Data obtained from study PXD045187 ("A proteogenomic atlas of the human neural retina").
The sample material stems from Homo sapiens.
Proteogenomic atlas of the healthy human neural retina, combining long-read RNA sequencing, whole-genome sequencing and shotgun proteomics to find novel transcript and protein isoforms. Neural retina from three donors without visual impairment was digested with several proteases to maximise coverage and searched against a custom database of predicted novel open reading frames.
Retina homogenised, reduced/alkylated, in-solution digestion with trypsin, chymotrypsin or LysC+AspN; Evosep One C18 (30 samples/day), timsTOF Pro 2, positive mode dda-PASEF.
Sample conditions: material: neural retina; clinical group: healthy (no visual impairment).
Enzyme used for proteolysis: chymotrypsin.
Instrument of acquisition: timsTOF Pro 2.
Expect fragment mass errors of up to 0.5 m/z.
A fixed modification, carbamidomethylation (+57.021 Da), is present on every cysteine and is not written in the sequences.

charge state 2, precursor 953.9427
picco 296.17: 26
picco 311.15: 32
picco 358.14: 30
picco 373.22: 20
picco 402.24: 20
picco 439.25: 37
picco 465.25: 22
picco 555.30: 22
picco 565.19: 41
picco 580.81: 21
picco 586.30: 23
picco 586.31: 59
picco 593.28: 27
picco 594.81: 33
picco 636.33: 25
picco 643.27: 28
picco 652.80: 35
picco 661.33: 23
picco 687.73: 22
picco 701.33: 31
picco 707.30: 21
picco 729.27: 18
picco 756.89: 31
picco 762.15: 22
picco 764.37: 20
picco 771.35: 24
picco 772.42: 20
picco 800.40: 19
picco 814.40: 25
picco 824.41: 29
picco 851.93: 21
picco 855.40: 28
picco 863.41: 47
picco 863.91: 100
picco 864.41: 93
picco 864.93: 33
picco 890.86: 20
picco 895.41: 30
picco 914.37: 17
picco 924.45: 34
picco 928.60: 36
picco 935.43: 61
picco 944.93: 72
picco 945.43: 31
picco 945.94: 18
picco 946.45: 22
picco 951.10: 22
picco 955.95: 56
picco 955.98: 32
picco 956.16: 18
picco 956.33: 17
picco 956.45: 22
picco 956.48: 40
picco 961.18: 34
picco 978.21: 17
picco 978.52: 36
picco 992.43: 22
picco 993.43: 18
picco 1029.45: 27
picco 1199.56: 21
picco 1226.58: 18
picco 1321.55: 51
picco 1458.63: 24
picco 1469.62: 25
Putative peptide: RSFDSNLDGTLDFKEY
Match confidence: very strong, 99%
Mods: none | Molecular formula: C84H123N21O30 | Monoisotopic mass: 1905.8745 Da | Explained intensity: 28% | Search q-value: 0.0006 | From protein: Recoverin (RCVRN, P35243) | Taxon: Homo sapiens | Order not shown by the fragments: R1-S5, L7-D8
Ion assignments:
311.15: y(2)
373.22: b(3)-H2O
439.25: y(3)
586.31: y(4)
593.28: b(5)
661.33: b(12) 2+
701.33: y(5)
707.30: b(6)
814.40: y(6)
863.41: b(15) 2+
935.43: b(8)
944.93: parent-H2O 2+
992.43: b(9)
993.43: b(9) isotope
1321.55: b(12)